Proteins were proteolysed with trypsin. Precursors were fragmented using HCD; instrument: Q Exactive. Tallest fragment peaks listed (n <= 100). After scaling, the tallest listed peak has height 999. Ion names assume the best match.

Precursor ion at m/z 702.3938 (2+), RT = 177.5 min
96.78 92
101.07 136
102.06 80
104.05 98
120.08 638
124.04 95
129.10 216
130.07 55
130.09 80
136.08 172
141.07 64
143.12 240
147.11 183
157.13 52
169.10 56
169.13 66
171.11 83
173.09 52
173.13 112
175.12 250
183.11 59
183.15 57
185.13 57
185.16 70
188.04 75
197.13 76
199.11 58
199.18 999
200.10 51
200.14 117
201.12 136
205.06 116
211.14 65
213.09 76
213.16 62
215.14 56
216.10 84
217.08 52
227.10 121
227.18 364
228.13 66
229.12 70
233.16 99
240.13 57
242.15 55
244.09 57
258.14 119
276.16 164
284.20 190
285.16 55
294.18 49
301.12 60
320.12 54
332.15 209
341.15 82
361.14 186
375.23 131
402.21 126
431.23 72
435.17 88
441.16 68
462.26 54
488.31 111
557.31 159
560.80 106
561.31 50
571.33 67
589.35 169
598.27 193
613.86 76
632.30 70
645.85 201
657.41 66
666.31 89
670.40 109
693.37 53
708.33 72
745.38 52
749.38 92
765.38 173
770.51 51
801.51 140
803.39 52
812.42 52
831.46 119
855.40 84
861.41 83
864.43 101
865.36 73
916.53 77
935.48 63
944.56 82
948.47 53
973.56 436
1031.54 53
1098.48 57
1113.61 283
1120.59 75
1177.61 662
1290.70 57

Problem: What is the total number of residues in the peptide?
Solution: It has 13 residues.

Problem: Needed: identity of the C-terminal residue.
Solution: K, lysine.

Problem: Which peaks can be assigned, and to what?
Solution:
- y1 +K, 147.11
- y2 +E, 276.16
- y3 +V, 375.23
- y4 +L, 488.31
- y5 +T, 589.35
- y7 +VL, 801.51
- y8 +D, 916.53
- y9 +G, 973.56
- y10 +M(ox), 1120.59
- y10(2+), 560.80
- y11 +G, 1177.61
- y12 +L, 1290.70
- y12(2+), 645.85
- b2 +IL, 227.18
- b3 +G, 284.20
- b4 +M(ox), 431.23
- y1-18, 129.10
- y1-17, 130.09
- y2-18, 258.14
- y11-64, 1113.61
- y12-64(2+), 613.86
- a2, 199.18
- imm(E), 102.06
- imm(M), 104.05

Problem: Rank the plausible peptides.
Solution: ILGM(ox)GDVLTLVEK - very high, 99%

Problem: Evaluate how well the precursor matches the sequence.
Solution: The m/z calculates to 702.3944, so the error is -0.8 ppm.

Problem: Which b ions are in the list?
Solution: b2, b3 and b4.

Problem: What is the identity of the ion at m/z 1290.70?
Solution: m/z 1290.70 corresponds to y12, i.e. the last 12 residues (LGMGDVLTLVEK), charge 1+.